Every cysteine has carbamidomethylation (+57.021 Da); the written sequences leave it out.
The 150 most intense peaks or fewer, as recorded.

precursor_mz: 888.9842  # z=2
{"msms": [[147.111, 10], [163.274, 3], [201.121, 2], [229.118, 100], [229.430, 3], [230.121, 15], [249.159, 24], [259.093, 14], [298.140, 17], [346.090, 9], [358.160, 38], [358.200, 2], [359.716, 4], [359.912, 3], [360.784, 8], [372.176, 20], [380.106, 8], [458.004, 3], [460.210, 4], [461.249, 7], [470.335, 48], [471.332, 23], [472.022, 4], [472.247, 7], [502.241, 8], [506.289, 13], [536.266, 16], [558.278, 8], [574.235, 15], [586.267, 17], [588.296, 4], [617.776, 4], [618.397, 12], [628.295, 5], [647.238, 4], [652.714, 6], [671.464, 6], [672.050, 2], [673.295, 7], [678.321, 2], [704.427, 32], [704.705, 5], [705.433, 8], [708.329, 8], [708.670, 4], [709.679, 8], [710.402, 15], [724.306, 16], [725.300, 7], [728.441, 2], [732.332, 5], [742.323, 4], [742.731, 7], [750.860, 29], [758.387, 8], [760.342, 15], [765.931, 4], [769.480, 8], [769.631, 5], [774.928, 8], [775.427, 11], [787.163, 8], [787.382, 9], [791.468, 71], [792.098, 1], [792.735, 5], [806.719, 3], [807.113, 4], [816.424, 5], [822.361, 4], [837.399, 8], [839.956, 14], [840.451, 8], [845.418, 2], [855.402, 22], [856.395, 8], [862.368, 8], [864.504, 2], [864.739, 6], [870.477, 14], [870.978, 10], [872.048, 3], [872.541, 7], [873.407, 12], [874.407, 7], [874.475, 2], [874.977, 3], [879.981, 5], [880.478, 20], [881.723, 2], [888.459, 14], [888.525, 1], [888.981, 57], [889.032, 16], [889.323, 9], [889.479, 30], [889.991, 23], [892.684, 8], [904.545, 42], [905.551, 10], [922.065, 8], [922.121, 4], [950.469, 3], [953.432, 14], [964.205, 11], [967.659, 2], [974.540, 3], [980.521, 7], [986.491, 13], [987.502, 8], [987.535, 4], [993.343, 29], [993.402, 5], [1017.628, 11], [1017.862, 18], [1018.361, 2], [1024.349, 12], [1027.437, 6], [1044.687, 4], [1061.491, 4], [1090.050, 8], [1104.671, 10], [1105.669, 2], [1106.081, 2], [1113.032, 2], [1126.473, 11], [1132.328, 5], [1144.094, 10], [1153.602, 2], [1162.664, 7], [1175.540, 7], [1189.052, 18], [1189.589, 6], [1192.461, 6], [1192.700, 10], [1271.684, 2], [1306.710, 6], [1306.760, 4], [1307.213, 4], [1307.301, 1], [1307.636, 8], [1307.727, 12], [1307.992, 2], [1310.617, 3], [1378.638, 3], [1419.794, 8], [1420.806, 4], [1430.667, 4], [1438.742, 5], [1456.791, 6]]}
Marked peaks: [(147.111, "y1"), (201.121, "a2"), (229.118, "b2"), (230.121, "b2+i"), (358.160, "b3"), (574.235, "b5"), (710.402, "y14^2"), (765.931, "y15-H2O^2"), (774.928, "y15^2"), (775.427, "y15^2+i"), (845.418, "a8"), (855.402, "b8-H2O"), (873.407, "b8"), (874.407, "b8+i"), (879.981, "precursor-H2O^2"), (880.478, "precursor-NH3^2"), (888.981, "precursor^2"), (889.479, "precursor^2+i"), (904.545, "y9"), (905.551, "y9+i"), (974.540, "y10-NH3"), (1061.491, "b10"), (1419.794, "y14"), (1420.806, "y14+i")]
Possible identities:
1) IDEDTIVSSTGALSLKK - fairly confident, 85%
Monoisotopic mass: 1775.9517 Da; Precursor error: +1.2 ppm; Bond coverage: 6 of 16; Protein: Dihydrolipoyl dehydrogenase, mitochondrial (DLD, P09622); Position in protein: 195-211; Taxon: Homo sapiens

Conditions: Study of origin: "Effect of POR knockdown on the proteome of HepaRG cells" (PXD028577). Sample source (organism): Homo sapiens. Sample conditions: strain: HepaRG; material: differentiated HepaRG cells. Proteins were proteolysed with trypsin. The experiment used 6550 iFunnel Q-TOF LC/MS as its mass spectrometer.